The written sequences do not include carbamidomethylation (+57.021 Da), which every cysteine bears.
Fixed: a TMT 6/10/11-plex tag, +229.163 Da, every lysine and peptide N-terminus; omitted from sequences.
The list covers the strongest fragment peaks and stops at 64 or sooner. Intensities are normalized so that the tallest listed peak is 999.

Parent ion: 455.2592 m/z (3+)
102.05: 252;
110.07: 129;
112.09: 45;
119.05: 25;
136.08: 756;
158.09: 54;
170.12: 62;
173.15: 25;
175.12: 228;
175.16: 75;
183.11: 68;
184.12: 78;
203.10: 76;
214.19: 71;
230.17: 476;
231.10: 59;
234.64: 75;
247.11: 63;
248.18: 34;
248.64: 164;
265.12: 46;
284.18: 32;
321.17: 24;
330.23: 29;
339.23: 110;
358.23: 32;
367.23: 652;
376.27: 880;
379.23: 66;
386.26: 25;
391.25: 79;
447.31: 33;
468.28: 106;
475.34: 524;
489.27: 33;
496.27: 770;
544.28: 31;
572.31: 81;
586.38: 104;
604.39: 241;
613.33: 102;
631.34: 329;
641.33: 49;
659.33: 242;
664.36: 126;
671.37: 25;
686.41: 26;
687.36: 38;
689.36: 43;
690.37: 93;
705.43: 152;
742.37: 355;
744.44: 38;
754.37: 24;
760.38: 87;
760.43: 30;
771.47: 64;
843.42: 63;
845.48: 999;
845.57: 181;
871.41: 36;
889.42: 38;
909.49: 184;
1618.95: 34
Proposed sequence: HEYTEVK [99%]
Mods: only the fixed ones; Theoretical neutral mass: 1362.7549 Da; Bonds covered: 6 of 6; From protein: Aldehyde dehydrogenase 1A1 (ALDH1A1, P00352); Residues: 484-490; Taxon: Homo sapiens; Precursor neutral mass: 1362.756 Da; Order taken from the database: none
Explained peaks:
  376.27 y1
  496.27 b2
  136.08 imm(Y)
  367.23 b1
  475.34 y2
  230.17 whole tag
  742.37 b4-H2O
  631.34 a3
  102.05 imm(E)
  659.33 b3
  604.39 y3
  248.64 b2²⁺
  705.43 y4
  110.07 imm(H)
  339.23 a1
  468.28 a2
  586.38 y3-H2O
  760.38 b4
  184.12 b1²⁺
  203.10 TE-CO internal
  247.11 YT-H2O internal
  231.10 TE internal
  265.12 YT internal
  889.42 b5
  871.41 b5-H2O

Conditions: Origin (species): Homo sapiens. Experimental condition: material: esophageal biopsy; multiplexed: Barrett's esophagus, paired adjacent normal and non-Barrett's control biopsies. Proteolysis was carried out with trypsin. Spectrometer: Q Exactive HF-X. Multiply charged fragments may be listed at their singly charged m/z, since the data were charge-deconvoluted.